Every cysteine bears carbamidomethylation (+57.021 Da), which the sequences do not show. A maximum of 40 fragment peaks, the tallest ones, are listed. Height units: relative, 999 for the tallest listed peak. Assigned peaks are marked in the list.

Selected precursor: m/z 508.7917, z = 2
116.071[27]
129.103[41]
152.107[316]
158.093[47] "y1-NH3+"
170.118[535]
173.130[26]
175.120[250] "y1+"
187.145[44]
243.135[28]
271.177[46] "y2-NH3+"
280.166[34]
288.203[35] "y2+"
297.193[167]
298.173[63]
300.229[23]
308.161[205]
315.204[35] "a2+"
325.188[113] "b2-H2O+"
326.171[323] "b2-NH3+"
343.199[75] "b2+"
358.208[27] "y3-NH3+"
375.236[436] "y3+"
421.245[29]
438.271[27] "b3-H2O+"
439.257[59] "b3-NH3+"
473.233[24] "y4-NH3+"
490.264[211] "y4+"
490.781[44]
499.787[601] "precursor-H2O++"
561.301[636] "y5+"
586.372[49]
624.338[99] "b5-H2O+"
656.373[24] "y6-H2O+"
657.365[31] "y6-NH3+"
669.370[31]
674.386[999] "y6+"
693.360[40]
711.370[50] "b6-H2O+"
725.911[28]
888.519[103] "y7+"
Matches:
1) QK[hydroxyisobutyryl]LADSLR - highly likely, 90%
Mods: hydroxyisobutyrylation on K2
Chemical formula: C43H77N13O15
Precursor mass error: +2.6 ppm
Matched intensity: 71%
Bond coverage: 7 of 7
Protein: Spectrin alpha chain, non-erythrocytic 1 (Sptan1, P16546)
Location: 778-785
Order not fixed by the main ion series: none

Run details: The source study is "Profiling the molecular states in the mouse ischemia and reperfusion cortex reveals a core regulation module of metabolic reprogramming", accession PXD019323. The sample analysed here came from Mus musculus. The digestion used trypsin. Fragment spectra were generated by HCD and measured on Q Exactive Plus.